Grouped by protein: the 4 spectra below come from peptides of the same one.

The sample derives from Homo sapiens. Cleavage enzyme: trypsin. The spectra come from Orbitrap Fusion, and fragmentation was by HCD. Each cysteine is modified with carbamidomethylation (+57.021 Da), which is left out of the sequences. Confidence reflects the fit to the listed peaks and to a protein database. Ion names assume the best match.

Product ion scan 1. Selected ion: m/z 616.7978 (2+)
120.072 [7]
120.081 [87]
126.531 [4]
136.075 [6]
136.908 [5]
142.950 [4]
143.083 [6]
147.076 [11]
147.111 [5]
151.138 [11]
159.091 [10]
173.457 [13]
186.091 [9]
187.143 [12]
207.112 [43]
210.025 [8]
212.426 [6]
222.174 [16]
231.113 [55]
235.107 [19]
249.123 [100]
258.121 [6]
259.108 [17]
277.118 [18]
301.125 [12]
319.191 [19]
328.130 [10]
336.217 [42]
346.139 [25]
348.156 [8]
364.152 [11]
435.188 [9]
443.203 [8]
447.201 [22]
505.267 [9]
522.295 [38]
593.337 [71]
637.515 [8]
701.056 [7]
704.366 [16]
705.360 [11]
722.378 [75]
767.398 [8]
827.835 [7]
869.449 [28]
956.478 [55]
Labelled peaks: [(151.138, "y1"), (222.174, "y2"), (336.217, "y3"), (522.295, "y4"), (593.337, "y5"), (722.378, "y6"), (869.449, "y7"), (956.478, "y8"), (277.118, "b2"), (364.152, "b3"), (319.191, "y3-NH3"), (505.267, "y4-NH3"), (704.366, "y6-H2O"), (705.360, "y6-NH3"), (259.108, "b2-H2O"), (346.139, "b3-H2O"), (249.123, "a2"), (207.112, "internal-FS-CO"), (235.107, "internal-FS"), (348.156, "internal-FEA"), (435.188, "internal-SFEA"), (443.203, "internal-AWNA"), (120.081, "imm. F"), (159.091, "imm. W")]
ID: EFSFEAWNAK[Label:2H(4)]
Confidence in the match: 99%

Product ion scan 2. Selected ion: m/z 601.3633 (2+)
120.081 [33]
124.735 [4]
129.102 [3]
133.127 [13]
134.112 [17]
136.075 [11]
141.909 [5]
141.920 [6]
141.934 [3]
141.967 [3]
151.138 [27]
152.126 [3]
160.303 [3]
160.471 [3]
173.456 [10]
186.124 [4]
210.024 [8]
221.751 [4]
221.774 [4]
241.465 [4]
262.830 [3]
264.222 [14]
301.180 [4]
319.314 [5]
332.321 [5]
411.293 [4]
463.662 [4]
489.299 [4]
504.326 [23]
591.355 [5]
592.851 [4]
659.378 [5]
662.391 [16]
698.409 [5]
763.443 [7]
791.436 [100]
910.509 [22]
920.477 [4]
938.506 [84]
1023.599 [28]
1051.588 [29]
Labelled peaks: [(151.138, "y1"), (264.222, "y2"), (411.293, "y3"), (698.409, "y6"), (504.326, "b4"), (591.355, "b5"), (662.391, "b6"), (791.436, "b7"), (938.506, "b8"), (1051.588, "b9"), (133.127, "y1-H2O"), (134.112, "y1-NH3"), (763.443, "a7"), (910.509, "a8"), (1023.599, "a9"), (592.851, "precursor-NH3++"), (120.081, "imm. F")]
ID: R[Label:13C(6)]ILDSAEFIK[Label:2H(4)]
Confidence in the match: 99%

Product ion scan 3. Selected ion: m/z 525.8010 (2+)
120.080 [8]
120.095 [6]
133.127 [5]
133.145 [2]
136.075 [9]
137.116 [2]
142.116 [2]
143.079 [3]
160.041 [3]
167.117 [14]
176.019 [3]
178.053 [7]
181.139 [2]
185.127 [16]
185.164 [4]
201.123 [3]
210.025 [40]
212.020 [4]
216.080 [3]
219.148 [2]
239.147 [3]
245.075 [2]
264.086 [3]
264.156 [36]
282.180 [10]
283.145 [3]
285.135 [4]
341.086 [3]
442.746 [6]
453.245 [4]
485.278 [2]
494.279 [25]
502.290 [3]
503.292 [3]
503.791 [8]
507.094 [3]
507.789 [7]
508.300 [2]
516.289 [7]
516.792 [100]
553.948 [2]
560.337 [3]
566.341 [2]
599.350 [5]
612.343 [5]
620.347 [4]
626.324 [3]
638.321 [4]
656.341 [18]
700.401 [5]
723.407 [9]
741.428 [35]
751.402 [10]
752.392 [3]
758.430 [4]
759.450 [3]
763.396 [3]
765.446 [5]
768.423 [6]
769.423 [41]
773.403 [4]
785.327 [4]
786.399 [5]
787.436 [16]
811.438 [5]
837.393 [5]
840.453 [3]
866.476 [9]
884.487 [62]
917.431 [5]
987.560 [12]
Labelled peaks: [(185.127, "y1"), (282.180, "y2"), (599.350, "y5"), (700.401, "y6"), (787.436, "y7"), (884.487, "y8"), (442.746, "y8++"), (656.341, "b6"), (769.423, "b7"), (866.476, "b8"), (167.117, "y1-H2O"), (752.392, "b7-NH3"), (741.428, "a7"), (516.792, "precursor-H2O++"), (120.080, "imm. F")]
ID: R[Label:13C(6)15N(4)]PSTFGIPR[Label:13C(6)15N(4)]
Confidence in the match: 99%

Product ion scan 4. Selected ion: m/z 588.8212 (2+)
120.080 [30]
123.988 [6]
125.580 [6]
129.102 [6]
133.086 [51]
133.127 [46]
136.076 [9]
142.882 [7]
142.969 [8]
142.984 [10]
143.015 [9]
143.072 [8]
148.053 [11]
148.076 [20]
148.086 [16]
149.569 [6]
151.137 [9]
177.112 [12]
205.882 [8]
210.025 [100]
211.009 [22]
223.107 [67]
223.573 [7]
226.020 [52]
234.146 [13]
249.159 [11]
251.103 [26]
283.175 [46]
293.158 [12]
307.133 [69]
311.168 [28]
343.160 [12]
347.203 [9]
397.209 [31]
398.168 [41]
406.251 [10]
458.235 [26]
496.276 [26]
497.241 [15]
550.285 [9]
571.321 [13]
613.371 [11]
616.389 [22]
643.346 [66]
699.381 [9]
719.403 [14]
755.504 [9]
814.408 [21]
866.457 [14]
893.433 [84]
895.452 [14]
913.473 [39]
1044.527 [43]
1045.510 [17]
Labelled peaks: [(151.137, "y1"), (311.168, "y2"), (458.235, "y3"), (571.321, "y4"), (699.381, "y5"), (814.408, "y6"), (913.473, "y7"), (1044.527, "y8"), (719.403, "b6"), (133.127, "y1-H2O"), (293.158, "y2-H2O"), (895.452, "y7-H2O"), (120.080, "imm. F")]
ID: K[Label:2H(4)]MVDQLFCK[Label:2H(4)]
Confidence in the match: 99%

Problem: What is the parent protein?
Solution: General transcription factor II-I (GTF2I, P78347).

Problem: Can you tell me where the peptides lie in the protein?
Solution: KMVDQLFCK (468-476), EFSFEAWNAK (720-729), RPSTFGIPR (782-790), RILDSAEFIK (928-937).

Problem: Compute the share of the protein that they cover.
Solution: Covered: 38 of 998 residues = 4%.